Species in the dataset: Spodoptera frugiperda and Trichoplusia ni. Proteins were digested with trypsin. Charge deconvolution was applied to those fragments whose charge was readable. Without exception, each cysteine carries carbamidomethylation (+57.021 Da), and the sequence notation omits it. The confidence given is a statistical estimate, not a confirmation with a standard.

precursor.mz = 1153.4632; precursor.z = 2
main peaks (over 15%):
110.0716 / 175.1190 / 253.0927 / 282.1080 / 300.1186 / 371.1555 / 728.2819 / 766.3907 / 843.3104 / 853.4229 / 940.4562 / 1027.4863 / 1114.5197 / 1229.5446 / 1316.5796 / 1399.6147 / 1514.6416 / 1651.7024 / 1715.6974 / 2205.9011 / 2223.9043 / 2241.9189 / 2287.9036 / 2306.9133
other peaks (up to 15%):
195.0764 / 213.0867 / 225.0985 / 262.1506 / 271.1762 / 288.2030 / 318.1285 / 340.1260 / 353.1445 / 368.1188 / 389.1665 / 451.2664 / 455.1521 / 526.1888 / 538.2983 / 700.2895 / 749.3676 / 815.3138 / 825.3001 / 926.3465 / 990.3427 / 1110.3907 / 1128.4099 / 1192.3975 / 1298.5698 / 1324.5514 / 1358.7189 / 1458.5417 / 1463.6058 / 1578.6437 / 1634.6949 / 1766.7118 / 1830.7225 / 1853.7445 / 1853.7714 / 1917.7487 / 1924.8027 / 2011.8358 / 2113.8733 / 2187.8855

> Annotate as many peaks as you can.
175.1190 is y1 +R, 288.2030 is y2 +I, 451.2664 is y3 +Y, 538.2983 is y4 +S, 766.3907 is y6 +PM, 853.4229 is y7 +S, 940.4562 is y8 +S, 1027.4863 is y9 +S, 1114.5197 is y10 +S, 1229.5446 is y11 +D, 1316.5796 is y12 +S, 1463.6058 is y13 +M[+15.9949], 1578.6437 is y14 +D, 1715.6974 is y15 +H, 1830.7225 is y16 +D, 1917.7487 is y17 +S, 318.1285 is b3 +[+42.0106]-STS, 389.1665 is b4 +A, 728.2819 is b7 +SDH, 843.3104 is b8 +D, 990.3427 is b9 +M[+15.9949], 1192.3975 is b11 +SD, 271.1762 is y2-NH3, 749.3676 is y6-NH3, 1298.5698 is y12-H2O, 1399.6147 is y13-CH4SO, 1514.6416 is y14-CH4SO, 1651.7024 is y15-CH4SO, 1924.8027 is y18-CH4SO, 2011.8358 is y19-CH4SO, 213.0867 is b2-H2O, 300.1186 is b3-H2O, 371.1555 is b4-H2O, 825.3001 is b8-H2O, 926.3465 is b9-CH4SO, 1128.4099 is b11-CH4SO, 700.2895 is a7, 815.3138 is a8, 225.0985 is internal-DH-CO, 253.0927 is internal-DH, 340.1260 is internal-SDH, 368.1188 is internal-DHD, 455.1521 is internal-SDHD, 110.0716 is immonium H

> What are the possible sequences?
1) [+42.0106]-STSASDHDM[+15.9949]SDSSSSPMSYIR | 99%

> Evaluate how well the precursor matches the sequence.
m/z (calc) = 1153.4628; error = +0.3 ppm.

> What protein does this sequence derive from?
Uncharacterized protein LOC118268244 (LOC118268244, A0A9R0F6E5, Spodoptera frugiperda), residues 2 to 22 (shared; other genes: 1).